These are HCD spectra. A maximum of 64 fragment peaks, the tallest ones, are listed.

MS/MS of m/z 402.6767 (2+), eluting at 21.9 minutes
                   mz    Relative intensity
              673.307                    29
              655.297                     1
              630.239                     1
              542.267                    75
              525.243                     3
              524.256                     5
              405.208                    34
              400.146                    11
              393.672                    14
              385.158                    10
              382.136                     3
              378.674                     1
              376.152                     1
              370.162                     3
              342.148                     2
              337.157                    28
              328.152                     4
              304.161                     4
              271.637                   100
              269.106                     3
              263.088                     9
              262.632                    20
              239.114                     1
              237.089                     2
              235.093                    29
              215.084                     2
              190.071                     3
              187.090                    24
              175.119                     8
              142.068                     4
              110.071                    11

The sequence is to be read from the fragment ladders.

Precursor m/z 402.6767, charge 2+, neutral mass 803.339 Da.

y series, C-terminal residue first, counted from water plus a proton (19.018):
y1 175.119: +156.101 = R
y2 304.161: +129.042 = E
y3 405.208: +101.047 = T
y4 542.267: +137.059 = H
y5 673.307: +131.040 = M
The whole peptide (MH+) lies 131.04 above the last y ion, matching M

b series | from N-terminus | start H+ (1.007):
b2 263.088: +262.081 = maybe D + F, or D + M(+15.99), or M + M; order not shown
b3 400.146: +137.058 = H
b5 630.239: +230.093 = maybe E + T, or M + V; order not shown
Taking water and the last b ion from MH+ leaves 156.10 = R

The peptide comes out as MMHTER, calculated mass 803.342 Da.

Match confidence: almost certain
Fragment assignments: [(175.119, "y1"), (304.161, "y2"), (405.208, "y3"), (542.267, "y4"), (271.637, "y4^2"), (673.307, "y5"), (337.157, "y5^2"), (263.088, "b2"), (400.146, "b3"), (630.239, "b5"), (524.256, "y4-18"), (525.243, "y4-17"), (262.632, "y4-18^2"), (655.297, "y5-18"), (328.152, "y5-18^2"), (382.136, "b3-18"), (235.093, "a2"), (393.672, "precursor-18^2"), (239.114, "internal-HT"), (269.106, "internal-MH"), (110.071, "H immonium")]